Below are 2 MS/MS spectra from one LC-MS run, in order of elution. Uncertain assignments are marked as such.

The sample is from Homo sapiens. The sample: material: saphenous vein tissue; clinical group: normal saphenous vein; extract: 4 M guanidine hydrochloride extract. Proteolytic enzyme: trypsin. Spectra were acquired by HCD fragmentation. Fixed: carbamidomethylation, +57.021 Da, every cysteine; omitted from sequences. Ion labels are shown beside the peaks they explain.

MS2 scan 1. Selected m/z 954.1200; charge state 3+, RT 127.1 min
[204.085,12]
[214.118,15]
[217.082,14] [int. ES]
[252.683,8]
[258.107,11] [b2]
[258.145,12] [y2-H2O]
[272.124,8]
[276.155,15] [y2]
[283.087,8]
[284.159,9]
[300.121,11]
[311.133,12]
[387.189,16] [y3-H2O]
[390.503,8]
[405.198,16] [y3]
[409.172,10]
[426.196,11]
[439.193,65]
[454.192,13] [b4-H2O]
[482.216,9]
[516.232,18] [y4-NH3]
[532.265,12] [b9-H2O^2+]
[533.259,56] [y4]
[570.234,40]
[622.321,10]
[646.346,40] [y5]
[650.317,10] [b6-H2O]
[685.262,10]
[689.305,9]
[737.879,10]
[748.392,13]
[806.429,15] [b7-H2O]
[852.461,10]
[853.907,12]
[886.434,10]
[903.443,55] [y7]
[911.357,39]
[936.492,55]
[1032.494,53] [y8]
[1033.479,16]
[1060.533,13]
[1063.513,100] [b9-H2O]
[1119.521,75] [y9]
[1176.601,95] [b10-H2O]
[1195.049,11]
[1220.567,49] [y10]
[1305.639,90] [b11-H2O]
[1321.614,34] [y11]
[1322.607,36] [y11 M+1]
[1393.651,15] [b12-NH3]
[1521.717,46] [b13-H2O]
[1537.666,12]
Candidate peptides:
1) QEVN[Deamidated]PVRQEIESETTSEEQIQEEK (very low)
2) QEVNPVRQEIESETTSEEQIQEEK as its M+1 isotope (very low)
3) QEVNPVRQ[Deamidated]EIESETTSEEQIQEEK (very low)
Organism: Homo sapiens
Precursor neutral mass: 2859.338 Da

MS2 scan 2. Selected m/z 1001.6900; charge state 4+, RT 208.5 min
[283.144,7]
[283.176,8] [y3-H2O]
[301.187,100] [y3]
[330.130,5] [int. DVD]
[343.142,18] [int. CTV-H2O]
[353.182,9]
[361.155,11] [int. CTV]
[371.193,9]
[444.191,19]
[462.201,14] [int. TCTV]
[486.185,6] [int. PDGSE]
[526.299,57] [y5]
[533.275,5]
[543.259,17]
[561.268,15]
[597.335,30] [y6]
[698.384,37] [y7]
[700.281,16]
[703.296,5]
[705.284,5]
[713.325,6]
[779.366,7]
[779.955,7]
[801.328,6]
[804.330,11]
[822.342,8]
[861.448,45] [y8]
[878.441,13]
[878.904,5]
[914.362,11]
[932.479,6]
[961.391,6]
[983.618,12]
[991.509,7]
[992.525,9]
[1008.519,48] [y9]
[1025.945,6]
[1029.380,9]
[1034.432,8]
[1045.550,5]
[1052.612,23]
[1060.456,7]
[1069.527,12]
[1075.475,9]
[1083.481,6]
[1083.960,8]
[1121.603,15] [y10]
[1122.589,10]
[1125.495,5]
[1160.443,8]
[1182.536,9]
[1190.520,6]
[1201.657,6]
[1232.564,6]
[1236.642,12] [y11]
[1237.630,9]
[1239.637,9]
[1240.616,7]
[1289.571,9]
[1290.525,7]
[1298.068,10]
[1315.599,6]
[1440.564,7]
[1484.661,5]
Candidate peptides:
1) [Acetyl]-VTCTVCTPDGSEVDVDVVENEDGTFDIFYTAPQPGK (low)
Precursor neutral mass: 4002.731 Da